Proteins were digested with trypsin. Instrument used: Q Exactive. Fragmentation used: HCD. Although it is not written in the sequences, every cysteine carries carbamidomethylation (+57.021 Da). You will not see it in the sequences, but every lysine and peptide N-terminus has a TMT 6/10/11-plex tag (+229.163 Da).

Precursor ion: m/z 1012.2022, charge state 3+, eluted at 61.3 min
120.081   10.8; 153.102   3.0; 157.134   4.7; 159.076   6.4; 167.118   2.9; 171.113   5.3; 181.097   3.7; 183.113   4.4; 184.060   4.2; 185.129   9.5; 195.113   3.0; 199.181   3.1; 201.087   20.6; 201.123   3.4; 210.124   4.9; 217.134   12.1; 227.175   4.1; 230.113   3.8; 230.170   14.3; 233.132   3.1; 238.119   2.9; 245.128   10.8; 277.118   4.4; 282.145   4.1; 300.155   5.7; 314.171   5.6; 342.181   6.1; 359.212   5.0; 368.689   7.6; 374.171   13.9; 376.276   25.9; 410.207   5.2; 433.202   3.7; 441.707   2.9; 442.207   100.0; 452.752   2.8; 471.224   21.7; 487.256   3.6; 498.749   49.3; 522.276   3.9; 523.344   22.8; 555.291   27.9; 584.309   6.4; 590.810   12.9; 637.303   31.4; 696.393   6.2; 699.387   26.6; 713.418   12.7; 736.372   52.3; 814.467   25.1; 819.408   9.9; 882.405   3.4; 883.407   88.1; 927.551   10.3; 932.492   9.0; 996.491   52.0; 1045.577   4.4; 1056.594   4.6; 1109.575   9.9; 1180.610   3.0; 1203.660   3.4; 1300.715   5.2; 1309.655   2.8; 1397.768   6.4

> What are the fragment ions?
| m/z | ion |
|---|---|
| 376.276 | y1 +K |
| 523.344 | y2 +F |
| 713.418 | y3 +W[Trp->Kynurenin] |
| 814.467 | y4 +T |
| 927.551 | y5 +I |
| 1056.594 | y6 +E |
| 1203.660 | y7 +F |
| 1300.715 | y8 +P |
| 1397.768 | y9 +P |
| 699.387 | y9 2+ |
| 359.212 | b1 +E |
| 522.276 | b2 +Y |
| 637.303 | b3 +D |
| 736.372 | b4 +V |
| 883.407 | b5 +M[Oxidation] |
| 996.491 | b6 +L |
| 1109.575 | b7 +L |
| 1180.610 | b8 +A |
| 1309.655 | b9 +E |
| 696.393 | y3-NH3 |
| 819.408 | b5-CH4SO |
| 932.492 | b6-CH4SO |
| 1045.577 | b7-CH4SO |
| 157.134 | internal-LA-CO |
| 159.076 | internal-GT |
| 167.118 | internal-PP-CO |
| 171.113 | internal-VA |
| 185.129 | internal-LA |
| 195.113 | internal-PP |
| 199.181 | internal-LL-CO |
| 201.087 | internal-AE |
| 217.134 | internal-PF-CO |
| 227.175 | internal-LL |
| 230.113 | internal-AGT |
| 245.128 | internal-PF |
| 277.118 | internal-FE |
| 282.145 | internal-AEV-H2O |
| 300.155 | internal-AEV |
| 314.171 | internal-LAE |
| 342.181 | internal-PPF |
| 374.171 | internal-PFE |
| 471.224 | internal-PPFE |
| 487.256 | internal-PFEI |
| 584.309 | internal-PPFEI |
| 120.081 | immonium F |
| 230.170 | cleaved tag |

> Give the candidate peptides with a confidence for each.
EYDVM[Oxidation]LLAEVAGTPPFEITW[Trp->Kynurenin]FK
Estimated probability: 90%

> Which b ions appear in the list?
b1, b2, b3, b4, b5, b6, b7, b8 and b9.

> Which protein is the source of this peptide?
Titin (Ttn, A2ASS6), residues 5295 to 5316.

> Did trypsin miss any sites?
The peptide contains none.

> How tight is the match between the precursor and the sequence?
Computed m/z 1012.2011, giving +1.1 ppm error.